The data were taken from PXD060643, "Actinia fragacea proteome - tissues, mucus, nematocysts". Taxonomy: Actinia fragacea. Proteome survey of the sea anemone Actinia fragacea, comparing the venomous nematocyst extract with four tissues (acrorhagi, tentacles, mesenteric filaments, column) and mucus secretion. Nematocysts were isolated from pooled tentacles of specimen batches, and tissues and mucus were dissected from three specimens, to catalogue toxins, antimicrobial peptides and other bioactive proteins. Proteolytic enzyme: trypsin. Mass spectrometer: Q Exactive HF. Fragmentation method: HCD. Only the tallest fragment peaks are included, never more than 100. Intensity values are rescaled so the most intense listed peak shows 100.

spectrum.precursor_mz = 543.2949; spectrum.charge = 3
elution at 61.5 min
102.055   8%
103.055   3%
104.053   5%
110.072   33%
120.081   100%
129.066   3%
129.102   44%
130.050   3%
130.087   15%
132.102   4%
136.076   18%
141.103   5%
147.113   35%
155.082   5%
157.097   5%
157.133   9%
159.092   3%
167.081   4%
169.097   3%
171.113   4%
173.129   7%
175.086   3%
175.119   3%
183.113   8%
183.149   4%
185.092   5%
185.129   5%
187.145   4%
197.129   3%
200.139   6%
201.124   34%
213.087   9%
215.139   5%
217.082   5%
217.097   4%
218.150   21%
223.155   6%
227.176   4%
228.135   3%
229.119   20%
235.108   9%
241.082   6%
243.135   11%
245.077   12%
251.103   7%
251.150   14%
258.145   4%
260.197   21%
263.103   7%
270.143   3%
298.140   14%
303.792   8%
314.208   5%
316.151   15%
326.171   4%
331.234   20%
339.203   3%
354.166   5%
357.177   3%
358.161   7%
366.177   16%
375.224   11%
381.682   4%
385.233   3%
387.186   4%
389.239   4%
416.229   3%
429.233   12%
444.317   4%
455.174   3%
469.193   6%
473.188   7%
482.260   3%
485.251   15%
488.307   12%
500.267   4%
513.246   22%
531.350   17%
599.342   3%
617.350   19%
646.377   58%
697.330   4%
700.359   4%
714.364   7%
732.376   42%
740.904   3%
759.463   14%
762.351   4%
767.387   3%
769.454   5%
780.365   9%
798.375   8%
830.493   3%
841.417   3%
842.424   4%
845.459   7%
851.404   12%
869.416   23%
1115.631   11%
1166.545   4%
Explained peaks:
120.081 → immonium F
646.377 → y6
129.102 → y1-H2O
732.376 → b14-H2O++
147.113 → y1
201.124 → y2-NH3
110.072 → immonium H
869.416 → b8
513.246 → b4
218.150 → y2
229.119 → internal DL
331.234 → y3
531.350 → y5
366.177 → internal DLH
485.251 → a4
130.087 → y1-NH3
316.151 → internal IDS
298.140 → internal IDS-H2O
251.150 → internal LH
759.463 → y7
851.404 → b8-H2O
429.233 → internal IDSI
1115.631 → y11
157.133 → internal AI-CO
235.108 → a2
780.365 → b7-H2O
798.375 → b7
263.103 → b2
223.155 → internal LH-CO
200.139 → y2-H2O
185.129 → internal AI
314.208 → y3-NH3
157.097 → internal PS-CO
185.092 → internal PS
444.317 → y4
167.081 → internal PS-H2O
387.186 → internal AIDS
697.330 → b6
227.176 → internal IL
1166.545 → b11-H2O
830.493 → y8
740.904 → y14++
357.177 → internal PSTA
841.417 → a8
Assignment: FDLHPSTAIDSILAK
ID confidence: 99%
Mods: none; Calculated monoisotopic mass: 1626.8617 Da; Explained intensity: 68%; Order not fixed by the main ion series: L3-H4, P5-S6